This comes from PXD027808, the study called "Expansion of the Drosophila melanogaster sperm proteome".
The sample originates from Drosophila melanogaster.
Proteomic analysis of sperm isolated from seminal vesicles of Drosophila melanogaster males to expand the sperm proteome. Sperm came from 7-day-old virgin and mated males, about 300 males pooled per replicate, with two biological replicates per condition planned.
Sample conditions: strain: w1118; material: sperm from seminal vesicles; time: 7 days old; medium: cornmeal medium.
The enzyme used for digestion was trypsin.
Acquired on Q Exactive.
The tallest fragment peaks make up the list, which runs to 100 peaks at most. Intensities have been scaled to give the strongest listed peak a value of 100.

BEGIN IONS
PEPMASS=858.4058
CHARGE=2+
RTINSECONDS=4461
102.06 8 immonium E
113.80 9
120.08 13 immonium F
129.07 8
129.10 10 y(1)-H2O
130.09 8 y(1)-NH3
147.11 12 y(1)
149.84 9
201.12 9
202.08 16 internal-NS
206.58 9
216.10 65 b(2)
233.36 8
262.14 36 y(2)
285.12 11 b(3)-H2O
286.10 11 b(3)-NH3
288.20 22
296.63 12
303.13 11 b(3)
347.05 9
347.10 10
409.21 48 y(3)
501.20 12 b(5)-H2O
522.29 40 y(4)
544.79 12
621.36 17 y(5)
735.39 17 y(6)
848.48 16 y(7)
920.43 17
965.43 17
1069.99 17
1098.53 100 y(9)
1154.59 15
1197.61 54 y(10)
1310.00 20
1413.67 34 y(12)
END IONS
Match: TNSSEVSM(diox)LNVLFDK
Match probability: 90%
Molecular formula: C72H118N18O28S | Calculated monoisotopic mass: 1714.8084 Da | Precursor error: -6.6 ppm | Intensity explained: 73% | Protein: Male fertility factor kl5 (kl-5, Q5LJN5) | Position in protein: 2377-2391 | Taxon: Drosophila melanogaster | Neutral mass: 1714.797 Da | Residues whose order the peaks leave open: T1-N2, S4-E5, S7-M8